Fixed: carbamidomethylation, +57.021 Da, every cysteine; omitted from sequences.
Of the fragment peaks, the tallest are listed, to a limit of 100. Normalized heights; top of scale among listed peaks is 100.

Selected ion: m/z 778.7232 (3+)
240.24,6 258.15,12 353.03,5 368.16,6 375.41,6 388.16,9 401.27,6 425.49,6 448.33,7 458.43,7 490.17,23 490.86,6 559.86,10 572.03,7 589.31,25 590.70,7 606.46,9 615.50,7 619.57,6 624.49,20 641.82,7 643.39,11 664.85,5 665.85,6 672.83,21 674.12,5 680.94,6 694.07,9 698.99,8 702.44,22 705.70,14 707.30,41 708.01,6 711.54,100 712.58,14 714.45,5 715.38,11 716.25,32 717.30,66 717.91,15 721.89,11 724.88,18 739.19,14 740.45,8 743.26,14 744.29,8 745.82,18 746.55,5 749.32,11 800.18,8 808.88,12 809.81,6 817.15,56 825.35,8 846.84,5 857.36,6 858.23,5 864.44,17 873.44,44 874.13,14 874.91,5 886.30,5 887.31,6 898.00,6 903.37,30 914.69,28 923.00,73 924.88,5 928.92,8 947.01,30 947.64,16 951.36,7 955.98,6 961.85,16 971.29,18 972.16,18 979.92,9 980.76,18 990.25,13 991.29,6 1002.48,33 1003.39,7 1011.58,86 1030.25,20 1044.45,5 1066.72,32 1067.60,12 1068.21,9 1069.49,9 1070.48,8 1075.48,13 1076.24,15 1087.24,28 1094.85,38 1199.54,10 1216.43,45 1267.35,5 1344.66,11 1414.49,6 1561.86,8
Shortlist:
1. ALQEM(+15.99)LANTVEKSEGQVDVEK, confident
Mods: oxidation on M5
Monoisotopic mass: 2333.1421 Da
Mass error: +2.4 ppm
Matched intensity: 54%
Bonds covered: 15 of 20
Protein match: Ryanodine receptor 2 (Ryr2, E9Q401)
Position in protein: 77-97
Neutral mass: 2333.148 Da
Order not shown by the fragments: A1-L2, M5-L6, T9-V10, E14-G15, Q16-V17
Fragment annotation:
258.15  y(2)-H2O+
490.17  y(4)+
559.86  y(10)++
589.31  y(5)+ or b(5)+
624.49  y(11)++
672.83  b(12)++
702.44  b(6)+
707.30  b(13)-H2O++
715.38  y(13)-H2O++
716.25  b(13)++
717.30  y(6)+
817.15  y(15)++
864.44  b(16)-H2O++ or y(16)-H2O++
873.44  y(16)++ or b(16)++
886.30  y(8)-NH3+
887.31  b(8)+
903.37  y(8)+
923.00  b(17)++
947.01  y(17)++
971.29  b(9)-NH3+ or b(18)-H2O++
980.76  b(18)++
990.25  y(9)+
991.29  y(9)+ isotope
1002.48  y(18)-H2O++
1011.58  y(18)++
1030.25  b(19)++
1069.49  b(10)-H2O+
1075.48  y(19)++
1094.85  b(20)++
1216.43  b(11)+
1344.66  b(12)+
1561.86  y(14)+

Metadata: Sample source (organism): Mus musculus. The study maps proteins that bind the cardiac ryanodine receptor RyR2 in mouse ventricles and asks how phosphorylation at serine 2814 changes these interactions. Wild-type ventricular lysates were pulled down with anti-RyR2 antibody, IgG isotype control or beads only. Parallel anti-RyR2 pull-downs were done from wild-type, S2814A (non-phosphorylatable) and S2814D (phosphomimetic) knock-in mice. Experimental condition: material: heart ventricle lysate. The peptides come from proteins digested with trypsin. How were the spectra acquired? On LTQ Orbitrap Discovery, using CID. Fragment m/z values are accurate only to about 0.5.